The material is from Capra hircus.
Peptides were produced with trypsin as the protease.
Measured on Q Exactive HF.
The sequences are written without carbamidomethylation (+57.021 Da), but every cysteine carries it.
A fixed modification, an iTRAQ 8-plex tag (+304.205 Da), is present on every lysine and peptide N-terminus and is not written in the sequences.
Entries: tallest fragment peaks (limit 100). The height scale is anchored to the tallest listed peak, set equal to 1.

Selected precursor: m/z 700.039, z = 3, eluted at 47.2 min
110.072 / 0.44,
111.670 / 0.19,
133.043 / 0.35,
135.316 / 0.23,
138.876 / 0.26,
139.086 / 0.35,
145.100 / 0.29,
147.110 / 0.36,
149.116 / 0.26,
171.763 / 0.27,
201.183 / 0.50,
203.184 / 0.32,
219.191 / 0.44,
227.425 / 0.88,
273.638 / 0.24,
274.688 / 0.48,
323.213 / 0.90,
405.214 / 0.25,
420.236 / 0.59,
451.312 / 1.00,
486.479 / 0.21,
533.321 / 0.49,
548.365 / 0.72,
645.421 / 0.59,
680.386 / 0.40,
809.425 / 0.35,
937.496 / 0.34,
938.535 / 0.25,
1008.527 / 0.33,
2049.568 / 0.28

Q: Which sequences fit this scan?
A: DLFEQALDGCPPK 99%

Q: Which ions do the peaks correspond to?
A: 451.312 [y1], 548.365 [y2], 274.688 [y2++], 645.421 [y3], 323.213 [y3++], 420.236 [b1], 533.321 [b2], 680.386 [b3], 809.425 [b4], 937.496 [b5], 1008.527 [b6], 133.043 [C(cam) immonium]